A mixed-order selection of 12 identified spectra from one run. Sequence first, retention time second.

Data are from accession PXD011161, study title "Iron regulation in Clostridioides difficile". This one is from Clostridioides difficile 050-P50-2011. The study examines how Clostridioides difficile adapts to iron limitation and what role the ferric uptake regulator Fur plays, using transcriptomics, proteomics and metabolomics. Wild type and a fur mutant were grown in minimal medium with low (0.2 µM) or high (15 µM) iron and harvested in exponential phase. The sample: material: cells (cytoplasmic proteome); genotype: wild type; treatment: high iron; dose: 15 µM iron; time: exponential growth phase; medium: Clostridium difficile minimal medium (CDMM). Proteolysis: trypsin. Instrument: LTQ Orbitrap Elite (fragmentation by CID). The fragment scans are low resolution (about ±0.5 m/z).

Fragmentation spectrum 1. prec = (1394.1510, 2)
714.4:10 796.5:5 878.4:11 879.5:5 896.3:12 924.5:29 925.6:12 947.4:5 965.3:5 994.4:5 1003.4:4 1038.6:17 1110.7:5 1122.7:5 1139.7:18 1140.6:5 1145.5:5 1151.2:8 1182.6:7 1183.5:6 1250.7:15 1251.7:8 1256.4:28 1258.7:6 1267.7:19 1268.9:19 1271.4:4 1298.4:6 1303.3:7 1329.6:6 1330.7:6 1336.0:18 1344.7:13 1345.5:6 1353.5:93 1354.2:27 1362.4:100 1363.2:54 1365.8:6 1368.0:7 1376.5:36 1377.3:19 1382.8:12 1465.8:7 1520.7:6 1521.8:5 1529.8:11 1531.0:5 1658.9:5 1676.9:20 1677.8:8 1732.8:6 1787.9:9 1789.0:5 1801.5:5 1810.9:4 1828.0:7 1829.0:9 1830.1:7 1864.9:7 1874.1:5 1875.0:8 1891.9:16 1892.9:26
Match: EFFGSSQLSQFM[Oxidation]DQTNPLSELTHK
Conf.: 99%
Peak annotations: 714.4 is y6; 924.5 is y8; 1038.6 is y9; 1139.7 is y10; 1267.7 is y11; 1382.8 is y12; 1529.8 is y13; 1676.9 is y14; 1891.9 is y16; 1110.7 is y19 2+; 1182.6 is y21 2+; 1256.4 is y22 2+; 1329.6 is y23 2+; 896.3 is b8; 1258.7 is b11; 1520.7 is b13; 1122.7 is y10-NH3; 1250.7 is y11-NH3; 1365.8 is y12-NH3; 1658.9 is y14-H2O; 1787.9 is y15-NH3; 1874.1 is y16-H2O; 878.4 is b8-H2O; 1732.8 is b15-NH3; 925.6 is y8 M+1; 1140.6 is y10 M+1; 1251.7 is y11-NH3 M+1; 1268.9 is y11 M+1; 1521.8 is b13 M+1; 1531.0 is y13 M+1; 1677.8 is y14 M+1; 1789.0 is y15-NH3 M+1
Eluted at 75.8 min

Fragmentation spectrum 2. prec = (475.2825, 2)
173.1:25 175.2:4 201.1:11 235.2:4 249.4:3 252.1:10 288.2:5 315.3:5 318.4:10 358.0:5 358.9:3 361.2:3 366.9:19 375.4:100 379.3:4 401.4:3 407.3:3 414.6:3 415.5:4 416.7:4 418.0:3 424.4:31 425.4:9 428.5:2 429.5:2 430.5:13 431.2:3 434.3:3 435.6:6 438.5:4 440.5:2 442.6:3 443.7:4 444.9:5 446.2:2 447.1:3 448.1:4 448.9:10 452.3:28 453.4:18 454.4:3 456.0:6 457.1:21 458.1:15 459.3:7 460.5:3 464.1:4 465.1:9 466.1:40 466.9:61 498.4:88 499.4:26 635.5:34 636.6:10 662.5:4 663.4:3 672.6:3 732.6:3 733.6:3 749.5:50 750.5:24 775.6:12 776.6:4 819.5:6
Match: TVNHPLIR
Conf.: 99%
Peak annotations: 175.2 is y1; 288.2 is y2; 401.4 is y3; 498.4 is y4; 635.5 is y5; 318.4 is y5 2+; 749.5 is y6; 375.4 is y6 2+; 201.1 is b2; 315.3 is b3; 452.3 is b4; 662.5 is b6; 775.6 is b7; 732.6 is y6-NH3; 434.3 is b4-H2O; 173.1 is a2; 466.1 is precursor-H2O 2+; 499.4 is y4 M+1; 636.6 is y5 M+1; 750.5 is y6 M+1; 776.6 is b7 M+1
Eluted at 22.9 min

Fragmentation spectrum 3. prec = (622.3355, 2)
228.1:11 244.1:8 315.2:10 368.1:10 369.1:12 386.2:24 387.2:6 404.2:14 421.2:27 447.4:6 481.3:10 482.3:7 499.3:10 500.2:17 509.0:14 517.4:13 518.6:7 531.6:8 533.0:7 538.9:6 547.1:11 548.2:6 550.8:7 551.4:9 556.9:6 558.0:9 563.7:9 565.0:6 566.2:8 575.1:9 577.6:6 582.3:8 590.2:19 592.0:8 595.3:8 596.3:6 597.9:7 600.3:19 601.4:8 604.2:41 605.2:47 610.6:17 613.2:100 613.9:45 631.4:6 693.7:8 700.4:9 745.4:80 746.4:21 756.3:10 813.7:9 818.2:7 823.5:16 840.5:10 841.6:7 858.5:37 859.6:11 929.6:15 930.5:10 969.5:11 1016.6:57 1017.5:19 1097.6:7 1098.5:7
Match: LNSAINNIEQK
Conf.: 99%
Peak annotations: 404.2 is y3; 517.4 is y4; 631.4 is y5; 745.4 is y6; 858.5 is y7; 929.6 is y8; 1016.6 is y9; 509.0 is y9 2+; 228.1 is b2; 315.2 is b3; 386.2 is b4; 499.3 is b5; 840.5 is b8; 969.5 is b9; 1097.6 is b10; 556.9 is y10-H2O 2+; 368.1 is b4-H2O; 369.1 is b4-NH3; 481.3 is b5-H2O; 595.3 is b6-H2O; 823.5 is b8-NH3; 746.4 is y6 M+1; 859.6 is y7 M+1; 930.5 is y8 M+1; 1017.5 is y9 M+1
Eluted at 34.5 min

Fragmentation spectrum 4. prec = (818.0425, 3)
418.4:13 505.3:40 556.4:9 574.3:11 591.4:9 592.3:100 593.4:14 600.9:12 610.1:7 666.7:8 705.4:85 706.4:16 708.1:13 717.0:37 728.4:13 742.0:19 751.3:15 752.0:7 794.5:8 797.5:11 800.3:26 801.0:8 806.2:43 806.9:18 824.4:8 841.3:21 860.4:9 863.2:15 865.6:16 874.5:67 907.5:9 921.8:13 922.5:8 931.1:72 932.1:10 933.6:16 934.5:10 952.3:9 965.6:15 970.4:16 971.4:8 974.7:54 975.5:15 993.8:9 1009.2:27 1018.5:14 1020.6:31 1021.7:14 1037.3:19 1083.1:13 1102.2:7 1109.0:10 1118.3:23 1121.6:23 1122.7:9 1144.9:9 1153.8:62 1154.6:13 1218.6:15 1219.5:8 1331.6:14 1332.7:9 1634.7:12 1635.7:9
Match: SYESNM[Oxidation]IETM[Oxidation]ITSDILSSEAAK
Conf.: 99%
Peak annotations: 418.4 is y4; 505.3 is y5; 592.3 is y6; 705.4 is y7; 933.6 is y9; 1020.6 is y10; 1121.6 is y11; 742.0 is y14 2+; 806.2 is y15 2+; 863.2 is y16 2+; 993.8 is y18 2+; 1037.3 is y19 2+; 728.4 is b6; 841.3 is b7; 970.4 is b8; 1218.6 is b10; 610.1 is b10 2+; 1331.6 is b11; 666.7 is b11 2+; 717.0 is b12 2+; 1634.7 is b14; 874.5 is b15 2+; 931.1 is b16 2+; 974.7 is b17 2+; 1118.3 is b20 2+; 1153.8 is b21 2+; 574.3 is y6-H2O; 797.5 is y15-H2O 2+; 824.4 is b7-NH3; 952.3 is b8-H2O; 708.1 is b12-H2O 2+; 865.6 is b15-H2O 2+; 965.6 is b17-H2O 2+; 1009.2 is b18-H2O 2+; 593.4 is y6 M+1; 706.4 is y7 M+1; 934.5 is y9 M+1; 971.4 is b8 M+1; 1021.7 is y10 M+1; 1122.7 is y11 M+1; 1219.5 is b10 M+1; 1332.7 is b11 M+1; 1635.7 is b14 M+1
Eluted at 75.2 min

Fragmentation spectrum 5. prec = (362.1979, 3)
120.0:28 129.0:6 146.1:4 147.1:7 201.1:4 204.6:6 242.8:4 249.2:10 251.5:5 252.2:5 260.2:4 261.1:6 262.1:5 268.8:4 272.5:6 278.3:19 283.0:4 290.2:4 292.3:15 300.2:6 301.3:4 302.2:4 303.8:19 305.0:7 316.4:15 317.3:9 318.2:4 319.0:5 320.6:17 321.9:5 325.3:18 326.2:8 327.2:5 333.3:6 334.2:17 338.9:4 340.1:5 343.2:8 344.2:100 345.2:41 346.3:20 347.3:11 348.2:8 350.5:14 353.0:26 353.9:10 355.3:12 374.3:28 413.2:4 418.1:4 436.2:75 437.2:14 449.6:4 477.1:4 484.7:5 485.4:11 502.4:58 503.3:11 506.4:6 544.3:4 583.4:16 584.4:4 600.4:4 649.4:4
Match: KGSYFQNLK
Conf.: 99%
Peak annotations: 147.1 is y1; 260.2 is y2; 374.3 is y3; 502.4 is y4; 649.4 is y5; 325.3 is y5 2+; 436.2 is b4; 583.4 is b5; 292.3 is b5 2+; 120.0 is immonium F; 437.2 is b4 M+1; 503.3 is y4 M+1; 584.4 is b5 M+1
Eluted at 34.9 min

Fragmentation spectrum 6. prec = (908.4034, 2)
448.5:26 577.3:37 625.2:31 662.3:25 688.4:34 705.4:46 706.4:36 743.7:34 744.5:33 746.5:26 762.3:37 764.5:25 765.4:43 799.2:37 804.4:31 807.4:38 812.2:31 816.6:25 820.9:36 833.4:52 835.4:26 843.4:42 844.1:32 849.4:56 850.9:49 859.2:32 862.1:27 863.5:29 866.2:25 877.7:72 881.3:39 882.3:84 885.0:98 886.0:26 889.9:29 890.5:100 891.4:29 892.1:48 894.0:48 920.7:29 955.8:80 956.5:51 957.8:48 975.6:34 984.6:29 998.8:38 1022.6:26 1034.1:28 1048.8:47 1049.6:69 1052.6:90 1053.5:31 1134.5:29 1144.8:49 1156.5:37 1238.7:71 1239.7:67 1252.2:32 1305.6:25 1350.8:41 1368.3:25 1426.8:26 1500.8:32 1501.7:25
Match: DSIDFSVM[Oxidation]SLQEGDEK
Conf.: 99%
Peak annotations: 448.5 is y4; 577.3 is y5; 705.4 is y6; 1052.6 is y9; 1238.7 is y11; 1500.8 is y13; 764.5 is b7; 746.5 is b7-H2O; 1053.5 is y9 M+1; 1501.7 is y13 M+1
Eluted at 59.7 min

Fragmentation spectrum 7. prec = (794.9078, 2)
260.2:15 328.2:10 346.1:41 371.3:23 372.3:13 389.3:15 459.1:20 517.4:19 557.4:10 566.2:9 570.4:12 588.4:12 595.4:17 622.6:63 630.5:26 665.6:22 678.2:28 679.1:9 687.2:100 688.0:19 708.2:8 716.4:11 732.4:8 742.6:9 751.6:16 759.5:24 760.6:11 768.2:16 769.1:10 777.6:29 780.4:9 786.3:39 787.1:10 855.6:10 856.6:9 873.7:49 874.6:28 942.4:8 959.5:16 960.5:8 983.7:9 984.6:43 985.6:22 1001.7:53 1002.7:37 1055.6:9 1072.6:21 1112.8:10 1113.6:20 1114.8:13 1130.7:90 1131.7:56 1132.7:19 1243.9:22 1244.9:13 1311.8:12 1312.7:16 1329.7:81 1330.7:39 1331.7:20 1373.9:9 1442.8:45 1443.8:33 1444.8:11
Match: SEEIEQNELKEIK
Conf.: 99%
Peak annotations: 260.2 is y2; 389.3 is y3; 517.4 is y4; 630.5 is y5; 759.5 is y6; 873.7 is y7; 1001.7 is y8; 1130.7 is y9; 1243.9 is y10; 622.6 is y10 2+; 687.2 is y11 2+; 751.6 is y12 2+; 346.1 is b3; 459.1 is b4; 588.4 is b5; 716.4 is b6; 959.5 is b8; 1072.6 is b9; 1329.7 is b11; 665.6 is b11 2+; 1442.8 is b12; 855.6 is y7-H2O; 984.6 is y8-NH3; 1113.6 is y9-NH3; 328.2 is b3-H2O; 570.4 is b5-H2O; 942.4 is b8-NH3; 1055.6 is b9-NH3; 1311.8 is b11-H2O; 1312.7 is b11-NH3; 371.3 is y3-H2O or y6-H2O 2+; 742.6 is y12-H2O 2+ or y6-NH3; 786.3 is precursor-H2O 2+; 760.6 is y6 M+1; 874.6 is y7 M+1; 960.5 is b8 M+1; 985.6 is y8-NH3 M+1; 1002.7 is y8 M+1; 1114.8 is y9-NH3 M+1; 1131.7 is y9 M+1; 1244.9 is y10 M+1; 1330.7 is b11 M+1; 1443.8 is b12 M+1
Eluted at 40.7 min

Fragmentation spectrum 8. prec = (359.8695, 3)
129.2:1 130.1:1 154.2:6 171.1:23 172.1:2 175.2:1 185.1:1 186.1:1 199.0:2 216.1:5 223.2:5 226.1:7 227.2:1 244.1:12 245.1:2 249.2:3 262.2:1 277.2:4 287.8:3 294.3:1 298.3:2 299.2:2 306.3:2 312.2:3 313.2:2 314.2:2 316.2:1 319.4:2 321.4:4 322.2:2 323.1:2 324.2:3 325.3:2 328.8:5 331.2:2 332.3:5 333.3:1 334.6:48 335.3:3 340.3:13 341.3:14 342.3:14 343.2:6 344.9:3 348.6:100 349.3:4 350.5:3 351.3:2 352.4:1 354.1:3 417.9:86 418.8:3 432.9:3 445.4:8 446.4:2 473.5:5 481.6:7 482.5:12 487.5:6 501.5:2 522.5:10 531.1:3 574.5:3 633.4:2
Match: NEIFEIGKK
Conf.: 98%
Peak annotations: 332.3 is y3; 445.4 is y4; 223.2 is y4 2+; 574.5 is y5; 287.8 is y5 2+; 417.9 is y7 2+; 482.5 is y8 2+; 244.1 is b2; 226.1 is b2-H2O; 340.3 is b3-NH3; 216.1 is a2; 446.4 is y4 M+1
Eluted at 42.7 min

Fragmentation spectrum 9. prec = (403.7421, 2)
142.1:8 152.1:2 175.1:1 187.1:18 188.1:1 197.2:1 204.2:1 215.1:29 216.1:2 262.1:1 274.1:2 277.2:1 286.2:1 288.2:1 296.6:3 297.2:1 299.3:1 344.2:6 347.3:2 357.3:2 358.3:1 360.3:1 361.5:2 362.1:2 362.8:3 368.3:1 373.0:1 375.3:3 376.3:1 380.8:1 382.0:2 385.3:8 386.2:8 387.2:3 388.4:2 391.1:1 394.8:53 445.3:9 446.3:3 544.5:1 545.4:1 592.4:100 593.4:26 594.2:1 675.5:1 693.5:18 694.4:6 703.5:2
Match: ITFGALGK
Conf.: 99%
Peak annotations: 445.3 is y5; 592.4 is y6; 296.6 is y6 2+; 693.5 is y7; 347.3 is y7 2+; 215.1 is b2; 344.2 is b3-H2O; 187.1 is a2 or y2-NH3; 394.8 is precursor-H2O 2+; 446.3 is y5 M+1; 593.4 is y6 M+1; 694.4 is y7 M+1
Eluted at 48.1 min

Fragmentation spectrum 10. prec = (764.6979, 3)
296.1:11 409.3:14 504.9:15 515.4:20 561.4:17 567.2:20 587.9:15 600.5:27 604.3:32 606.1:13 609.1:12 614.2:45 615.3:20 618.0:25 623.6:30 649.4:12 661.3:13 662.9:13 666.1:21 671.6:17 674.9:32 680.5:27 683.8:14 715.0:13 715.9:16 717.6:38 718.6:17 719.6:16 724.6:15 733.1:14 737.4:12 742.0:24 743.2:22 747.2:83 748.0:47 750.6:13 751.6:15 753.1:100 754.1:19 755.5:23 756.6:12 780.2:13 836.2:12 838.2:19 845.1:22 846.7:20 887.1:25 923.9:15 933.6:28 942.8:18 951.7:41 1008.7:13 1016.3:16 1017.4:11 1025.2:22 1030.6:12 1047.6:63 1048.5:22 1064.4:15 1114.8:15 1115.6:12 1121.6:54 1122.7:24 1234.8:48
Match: ENM[Oxidation]NIRDENINSEITELNK
Conf.: 99%
Peak annotations: 604.3 is y5; 717.6 is y6; 846.7 is y7; 933.6 is y8; 1047.6 is y9; 838.2 is y14 2+; 951.7 is y16 2+; 1025.2 is y17 2+; 623.6 is b10 2+; 680.5 is b11 2+; 845.1 is b14 2+; 614.2 is b10-H2O 2+; 715.0 is b12-H2O 2+; 718.6 is y6 M+1; 1048.5 is y9 M+1
Eluted at 50.6 min

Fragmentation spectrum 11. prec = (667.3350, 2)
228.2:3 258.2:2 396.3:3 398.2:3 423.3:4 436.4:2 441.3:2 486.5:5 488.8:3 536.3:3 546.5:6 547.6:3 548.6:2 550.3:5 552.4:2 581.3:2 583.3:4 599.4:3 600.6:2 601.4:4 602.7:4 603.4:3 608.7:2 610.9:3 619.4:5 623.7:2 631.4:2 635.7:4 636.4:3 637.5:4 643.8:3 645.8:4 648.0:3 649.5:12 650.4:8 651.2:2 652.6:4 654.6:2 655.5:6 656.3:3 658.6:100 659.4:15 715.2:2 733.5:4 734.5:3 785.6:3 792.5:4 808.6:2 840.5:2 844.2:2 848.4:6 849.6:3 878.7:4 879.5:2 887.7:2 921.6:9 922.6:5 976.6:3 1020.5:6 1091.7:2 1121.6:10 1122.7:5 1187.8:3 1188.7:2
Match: ELDKDNPVFEK
Conf.: 99%
Peak annotations: 423.3 is y3; 619.4 is y5; 733.5 is y6; 848.4 is y7; 976.6 is y8; 488.8 is y8 2+; 1091.7 is y9; 258.2 is y2-H2O; 583.3 is b5-H2O; 658.6 is precursor-H2O 2+; 849.6 is y7 M+1
Eluted at 39.1 min

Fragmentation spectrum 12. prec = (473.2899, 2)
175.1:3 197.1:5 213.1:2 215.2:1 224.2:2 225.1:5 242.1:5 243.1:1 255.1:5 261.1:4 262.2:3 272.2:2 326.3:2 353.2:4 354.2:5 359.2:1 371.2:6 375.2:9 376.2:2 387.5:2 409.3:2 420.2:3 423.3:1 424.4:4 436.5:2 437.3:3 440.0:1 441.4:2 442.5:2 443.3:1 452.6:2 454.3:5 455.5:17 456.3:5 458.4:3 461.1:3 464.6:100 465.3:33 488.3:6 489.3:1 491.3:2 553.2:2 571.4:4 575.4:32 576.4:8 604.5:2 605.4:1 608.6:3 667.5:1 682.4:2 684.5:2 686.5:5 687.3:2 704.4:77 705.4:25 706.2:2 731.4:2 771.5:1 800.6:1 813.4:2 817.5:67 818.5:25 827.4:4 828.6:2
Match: KLESILSR
Conf.: 99%
Peak annotations: 175.1 is y1; 375.2 is y3; 488.3 is y4; 575.4 is y5; 704.4 is y6; 817.5 is y7; 409.3 is y7 2+; 242.1 is b2; 371.2 is b3; 458.4 is b4; 571.4 is b5; 225.1 is b2-NH3; 353.2 is b3-H2O; 354.2 is b3-NH3; 464.6 is precursor-H2O 2+; 376.2 is y3 M+1; 489.3 is y4 M+1; 576.4 is y5 M+1; 705.4 is y6 M+1; 818.5 is y7 M+1
Eluted at 37.2 min